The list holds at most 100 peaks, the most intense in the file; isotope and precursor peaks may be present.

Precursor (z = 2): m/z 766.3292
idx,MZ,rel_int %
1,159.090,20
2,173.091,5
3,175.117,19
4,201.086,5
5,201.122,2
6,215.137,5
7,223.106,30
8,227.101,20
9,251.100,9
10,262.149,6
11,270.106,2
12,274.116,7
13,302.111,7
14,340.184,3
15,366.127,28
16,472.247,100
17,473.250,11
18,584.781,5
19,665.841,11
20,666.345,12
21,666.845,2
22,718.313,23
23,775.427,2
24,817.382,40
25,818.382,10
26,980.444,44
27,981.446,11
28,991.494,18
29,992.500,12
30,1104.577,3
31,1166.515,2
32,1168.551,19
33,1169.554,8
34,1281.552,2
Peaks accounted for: 175.117 y1 | 472.247 y4 | 718.313 y6 | 817.382 y7 | 980.444 y8 | 1166.515 y9 | 1281.552 y10 | 251.100 b2 | 366.127 b3 | 223.106 a2 | 173.091 int AE-CO | 201.086 int AE | 274.116 int DW-CO | 302.111 int DW | 159.090 imm(W) | 473.250 y4 13C | 818.382 y7 13C | 981.446 y8 13C
Leading candidate: SYDWYVMDPAER
Confidence in the match: very high, 99%
Lower-ranked matches: none
Intensity explained: 74%

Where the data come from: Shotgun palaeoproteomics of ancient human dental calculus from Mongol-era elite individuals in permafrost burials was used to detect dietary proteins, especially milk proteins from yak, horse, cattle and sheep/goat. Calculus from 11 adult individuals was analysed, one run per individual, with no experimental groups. Recorded for this sample: organism: Homo sapiens; material: dental calculus (archaeological); extract: SP3 protein extraction, trypsin digest. Proteolytic enzyme: trypsin.